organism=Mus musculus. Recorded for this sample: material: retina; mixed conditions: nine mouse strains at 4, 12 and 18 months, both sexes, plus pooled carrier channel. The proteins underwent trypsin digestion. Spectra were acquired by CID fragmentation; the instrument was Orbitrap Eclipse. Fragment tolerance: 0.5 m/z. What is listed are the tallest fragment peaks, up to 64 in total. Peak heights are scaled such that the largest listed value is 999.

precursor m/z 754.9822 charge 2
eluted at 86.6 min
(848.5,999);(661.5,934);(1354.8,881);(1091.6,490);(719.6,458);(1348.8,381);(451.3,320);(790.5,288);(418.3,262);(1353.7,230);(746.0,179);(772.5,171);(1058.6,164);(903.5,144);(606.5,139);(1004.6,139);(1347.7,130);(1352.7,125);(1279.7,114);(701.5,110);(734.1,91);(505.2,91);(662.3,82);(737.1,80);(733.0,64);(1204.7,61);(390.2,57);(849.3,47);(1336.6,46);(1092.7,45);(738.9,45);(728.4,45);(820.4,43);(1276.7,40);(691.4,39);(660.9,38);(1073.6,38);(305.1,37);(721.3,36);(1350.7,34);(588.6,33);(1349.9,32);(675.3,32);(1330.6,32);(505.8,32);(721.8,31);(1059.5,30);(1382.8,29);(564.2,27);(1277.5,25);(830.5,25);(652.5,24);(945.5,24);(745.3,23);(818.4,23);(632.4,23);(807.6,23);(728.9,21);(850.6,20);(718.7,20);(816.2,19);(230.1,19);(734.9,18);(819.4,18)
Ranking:
#1 (tmtpro)-LSTIEPLK(tmtpro) 70%
#2 (tmtpro)-ISTLEPLK(tmtpro) 30%
Mass alone cannot separate the I and L versions.
Interpreted peaks (top candidate):
(848.5,999) b5;(661.5,934) y3;(1354.8,881) ?;(1091.6,490) y7;(719.6,458) b4;(1348.8,381) ?;(451.3,320) y1;(790.5,288) y4;(418.3,262) b1;(1353.7,230) ?;(746.0,179) precursor-H2O++;(772.5,171) y4-H2O;(1058.6,164) b7;(903.5,144) y5;(606.5,139) b3;(1004.6,139) y6;(1347.7,130) ?;(1352.7,125) ?;(1279.7,114) ?;(701.5,110) b4-H2O;(734.1,91) ?;(505.2,91) b2;(662.3,82) y3 13C;(737.1,80) ?;(733.0,64) ?;(1204.7,61) ?;(390.2,57) a1;(849.3,47) b5 13C;(1336.6,46) ?;(1092.7,45) y7 13C;(738.9,45) ?;(728.4,45) ?;(820.4,43) a5;(1276.7,40) ?;(691.4,39) a4;(660.9,38) ?;(1073.6,38) y7-H2O;(305.1,37) ?;(721.3,36) ?;(1350.7,34) ?;(588.6,33) ?;(1349.9,32) ?;(675.3,32) ?;(1330.6,32) ?;(505.8,32) ?;(721.8,31) ?;(1059.5,30) b7 13C;(1382.8,29) ?;(564.2,27) y2;(1277.5,25) ?;(830.5,25) b5-H2O;(652.5,24) ?;(945.5,24) b6;(745.3,23) ?;(818.4,23) ?;(632.4,23) ?;(807.6,23) ?;(728.9,21) ?;(850.6,20) ?;(718.7,20) ?;(816.2,19) ?;(230.1,19) ?;(734.9,18) ?;(819.4,18) ?